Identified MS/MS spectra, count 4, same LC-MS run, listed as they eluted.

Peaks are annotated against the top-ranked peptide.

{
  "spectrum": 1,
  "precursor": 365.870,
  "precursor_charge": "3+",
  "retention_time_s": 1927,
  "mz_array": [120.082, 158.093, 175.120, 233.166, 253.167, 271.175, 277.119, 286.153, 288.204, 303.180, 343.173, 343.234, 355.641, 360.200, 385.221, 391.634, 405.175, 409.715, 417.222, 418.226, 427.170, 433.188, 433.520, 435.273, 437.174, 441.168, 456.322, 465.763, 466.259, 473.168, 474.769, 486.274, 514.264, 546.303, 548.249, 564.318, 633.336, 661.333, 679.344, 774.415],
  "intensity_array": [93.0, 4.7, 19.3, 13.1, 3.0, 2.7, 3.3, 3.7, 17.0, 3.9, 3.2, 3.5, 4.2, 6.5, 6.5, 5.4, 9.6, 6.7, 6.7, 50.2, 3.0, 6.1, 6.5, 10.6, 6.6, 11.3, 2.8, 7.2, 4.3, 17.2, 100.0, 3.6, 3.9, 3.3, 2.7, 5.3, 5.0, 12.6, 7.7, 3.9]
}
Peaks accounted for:
175.120 y1
288.204 y2
435.273 y3
564.318 y4
679.344 y5
418.226 y6 2+
474.769 y7 2+
661.333 b5
158.093 y1-NH3
271.175 y2-NH3
546.303 y4-H2O
409.715 y6-NH3 2+
465.763 y7-H2O 2+
466.259 y7-NH3 2+
233.166 a2
633.336 a5
360.200 p-NH3 3+
277.119 int(EF)
385.221 int(IRD)
514.264 int(IRDE)
548.249 int(RDEF)
120.082 immonium F
Sequence: FIRDEFLR, 99%
Intensity explained: 79%
Bond coverage: 7 of 7
Protein's organism: Homo sapiens
Measured neutral mass: 1094.588 Da
Residues whose order the peaks leave open: none

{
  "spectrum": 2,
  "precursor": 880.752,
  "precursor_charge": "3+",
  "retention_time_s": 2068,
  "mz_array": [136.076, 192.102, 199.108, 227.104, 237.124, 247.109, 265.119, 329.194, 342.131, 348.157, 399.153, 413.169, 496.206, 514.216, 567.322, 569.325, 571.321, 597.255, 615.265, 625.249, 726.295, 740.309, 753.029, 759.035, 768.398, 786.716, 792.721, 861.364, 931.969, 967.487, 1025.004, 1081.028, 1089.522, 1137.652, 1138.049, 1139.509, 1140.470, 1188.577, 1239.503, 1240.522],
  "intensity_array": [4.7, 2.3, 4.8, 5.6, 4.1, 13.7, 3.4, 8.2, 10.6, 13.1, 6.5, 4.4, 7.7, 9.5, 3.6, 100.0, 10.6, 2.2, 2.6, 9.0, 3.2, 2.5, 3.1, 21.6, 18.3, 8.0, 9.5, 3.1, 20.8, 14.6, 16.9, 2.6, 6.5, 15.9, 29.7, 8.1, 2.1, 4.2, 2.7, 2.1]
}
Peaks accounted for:
1137.652 y9
569.325 y9 2+
768.398 y13 2+
931.969 y16 2+
967.487 y17 2+
1025.004 y18 2+
1089.522 y19 2+
1138.049 y20 2+
759.035 y20 3+
1188.577 y21 2+
792.721 y21 3+
265.119 b2
247.109 b2-H2O
348.157 b3-H2O
861.364 b8-H2O
237.124 a2
199.108 int(TP)
227.104 int(PE)
329.194 int(TRA)
342.131 int(PED)
399.153 int(PGED)
496.206 int(PGEDP)
514.216 int(PEDAT)
136.076 immonium Y
Sequence: YTTPEDATPEPGEDPRVTRAKYF, 90%
Intensity explained: 84%
Bond coverage: 8 of 22
Protein's organism: Homo sapiens
Measured neutral mass: 2639.234 Da
Residues whose order the peaks leave open: Y1-T2, T8-E10, P11-D14, P15-F23

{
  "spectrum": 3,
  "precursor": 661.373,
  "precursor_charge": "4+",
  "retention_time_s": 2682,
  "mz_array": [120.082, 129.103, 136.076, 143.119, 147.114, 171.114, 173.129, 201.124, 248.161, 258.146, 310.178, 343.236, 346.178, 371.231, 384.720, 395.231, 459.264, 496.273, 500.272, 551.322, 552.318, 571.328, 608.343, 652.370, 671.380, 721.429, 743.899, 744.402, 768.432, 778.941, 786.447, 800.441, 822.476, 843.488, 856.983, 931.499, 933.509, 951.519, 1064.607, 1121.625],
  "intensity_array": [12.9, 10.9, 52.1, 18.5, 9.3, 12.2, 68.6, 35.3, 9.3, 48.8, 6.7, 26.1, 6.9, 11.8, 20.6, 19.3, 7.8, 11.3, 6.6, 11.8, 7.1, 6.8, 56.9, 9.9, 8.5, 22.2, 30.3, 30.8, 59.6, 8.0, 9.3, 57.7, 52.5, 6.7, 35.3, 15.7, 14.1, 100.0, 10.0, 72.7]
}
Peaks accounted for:
147.114 y1
248.161 y2
395.231 y3
551.322 y5
608.343 y6
721.429 y7
822.476 y8
951.519 y9
1064.607 y10
1121.625 y11
129.103 y1-H2O
933.509 y9-H2O
652.370 y13-H2O 2+
258.146 int(SLG)
371.231 int(LSLG)
120.082 immonium F
Sequence: (+42.01)-VTDVLLLDVTPLSLGIETLGGVFTK, 90%
Intensity explained: 46%
Bond coverage: 10 of 24
Protein's organism: Homo sapiens
Measured neutral mass: 2641.463 Da
Residues whose order the peaks leave open: V1-L14, G21-V22

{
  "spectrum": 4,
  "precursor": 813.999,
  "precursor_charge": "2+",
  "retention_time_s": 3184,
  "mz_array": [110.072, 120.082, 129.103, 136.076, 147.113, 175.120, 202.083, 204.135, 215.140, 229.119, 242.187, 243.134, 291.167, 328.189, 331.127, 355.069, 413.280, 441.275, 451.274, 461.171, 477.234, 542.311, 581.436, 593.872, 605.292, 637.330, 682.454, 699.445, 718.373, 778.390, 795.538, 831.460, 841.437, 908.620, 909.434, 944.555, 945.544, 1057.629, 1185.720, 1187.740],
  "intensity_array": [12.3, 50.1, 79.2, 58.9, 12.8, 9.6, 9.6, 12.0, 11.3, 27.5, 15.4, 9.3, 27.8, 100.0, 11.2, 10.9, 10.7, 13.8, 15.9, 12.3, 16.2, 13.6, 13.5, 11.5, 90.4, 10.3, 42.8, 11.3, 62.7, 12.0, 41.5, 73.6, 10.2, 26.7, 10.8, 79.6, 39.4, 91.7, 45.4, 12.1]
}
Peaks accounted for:
147.113 y1
204.135 y2
291.167 y3
477.234 y5
605.292 y7
718.373 y8
831.460 y9
1057.629 y11
1185.720 y12
129.103 y1-H2O
242.187 int(KL)
331.127 int(GESG)
Sequence: (+42.01)-AKTVKLLLLGAGESGK, 99%
Intensity explained: 44%
Bond coverage: 9 of 15
Protein's organism: Homo sapiens
Measured neutral mass: 1625.983 Da
Residues whose order the peaks leave open: A1-V4, G10-A11, G12-E13

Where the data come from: Taxon: Homo sapiens. Precursors were fragmented using HCD.